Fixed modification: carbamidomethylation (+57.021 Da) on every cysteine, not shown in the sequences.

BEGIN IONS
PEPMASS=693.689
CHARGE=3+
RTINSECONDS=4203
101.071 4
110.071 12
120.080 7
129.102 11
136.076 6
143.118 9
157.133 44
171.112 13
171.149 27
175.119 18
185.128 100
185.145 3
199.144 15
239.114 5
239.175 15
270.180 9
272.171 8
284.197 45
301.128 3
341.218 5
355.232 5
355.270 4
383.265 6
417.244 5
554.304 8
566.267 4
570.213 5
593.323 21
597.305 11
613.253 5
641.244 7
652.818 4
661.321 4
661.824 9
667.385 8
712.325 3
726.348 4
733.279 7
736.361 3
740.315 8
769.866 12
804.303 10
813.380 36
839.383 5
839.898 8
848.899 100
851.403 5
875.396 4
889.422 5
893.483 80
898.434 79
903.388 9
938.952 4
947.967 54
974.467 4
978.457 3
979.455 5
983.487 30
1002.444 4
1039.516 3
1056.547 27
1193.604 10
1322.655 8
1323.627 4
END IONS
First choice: IAVVASSEEHYPELHLER (99%)
Modified residues: none
Chemical formula: C92H143N25O30
Intensity explained: 82%
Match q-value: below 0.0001
Precursor neutral mass: 2078.045 Da
Ion assignments:
175.12  y1
417.24  y3
554.30  y4
667.39  y5
893.48  y7
1056.55  y8
1193.60  y9
597.31  y9^2
1322.66  y10
661.82  y10^2
726.35  y11^2
769.87  y12^2
813.38  y13^2
848.90  y14^2
898.43  y15^2
947.97  y16^2
983.49  y17^2
185.13  b2
284.20  b3
383.27  b4
1039.52  y8-NH3
652.82  y10-H2O^2
839.90  y14-H2O^2
889.42  y15-H2O^2
157.13  a2
355.27  a4
143.12  internal AV-CO
171.11  internal AV
171.15  internal VV-CO
199.14  internal VV
270.18  internal AVV
301.13  internal HY
341.22  internal AVVA
110.07  imm H
136.08  imm Y

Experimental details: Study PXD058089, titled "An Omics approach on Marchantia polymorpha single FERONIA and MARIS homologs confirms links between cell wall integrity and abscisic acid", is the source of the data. The sample was taken from Marchantia polymorpha. Recorded for this sample: run type: fraction series; material: thallus with rhizoids; pooled conditions: Tak-1, Tak-2, Mpfer-1, Mpmri-1; extract: strong cation exchange fractionation; fraction: SCX fraction 8. The proteins had been digested by trypsin. Spectra from Q Exactive Plus, fragmentation method HCD.